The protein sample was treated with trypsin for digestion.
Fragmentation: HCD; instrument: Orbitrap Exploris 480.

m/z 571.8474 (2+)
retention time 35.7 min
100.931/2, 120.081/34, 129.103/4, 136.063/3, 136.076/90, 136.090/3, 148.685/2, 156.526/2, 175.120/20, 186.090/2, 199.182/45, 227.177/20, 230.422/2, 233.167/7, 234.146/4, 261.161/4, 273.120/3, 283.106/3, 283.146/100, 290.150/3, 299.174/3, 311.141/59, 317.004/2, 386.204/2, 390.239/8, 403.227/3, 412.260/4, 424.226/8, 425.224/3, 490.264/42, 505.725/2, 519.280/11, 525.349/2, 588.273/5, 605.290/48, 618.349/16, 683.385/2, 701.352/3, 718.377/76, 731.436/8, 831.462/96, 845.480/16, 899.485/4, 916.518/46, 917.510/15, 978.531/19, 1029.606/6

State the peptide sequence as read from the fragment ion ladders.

The precursor is at m/z 571.8474, its charge is 2+, and its neutral mass is 1141.680 Da.

y ladder, read from the C-terminal end, beginning with water plus a proton (19.018):
y2 234.146: +215.128 = maybe K + S; order not shown
y(n) 390.239: +156.093 = maybe R, or G + V; order not shown
y(n) 519.280: +129.041 = E
y(n) 618.349: +99.069 = V
y(n) 731.436: +113.087 = L/I
y(n) 845.480: +114.044 = N
y(n) 916.518: +71.038 = A
y(n) 1029.606: +113.088 = L/I
From the final y ion to the whole peptide (MH+): 113.08 = L/I

Here is the b series, read from the N-terminus and starting from a proton (1.007):
b2 227.177: +226.170 = perhaps L/I + L/I
b4 412.260: +185.083 = maybe A + N, or G + Q; order not shown
b5 525.349: +113.089 = L/I

That gives LLANLVE<156.093><215.128>; these steps do not settle the rest. L stands for leucine or isoleucine, which have the same mass.

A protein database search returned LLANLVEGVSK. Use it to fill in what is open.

156.093 = GV (calculated 156.090)
215.128 = SK (calculated 215.127)
Calculated mass 1141.671 Da; observed 1141.680 Da.

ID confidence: firm
Assigned peaks:
916.518	y9
199.182	a2
227.177	b2
845.480	y8
618.349	y6
519.280	y5
390.239	y4
731.436	y7
1029.606	y10
129.103	y1-H2O
234.146	y2
899.485	y9-NH3
412.260	b4
299.174	int. LAN
525.349	b5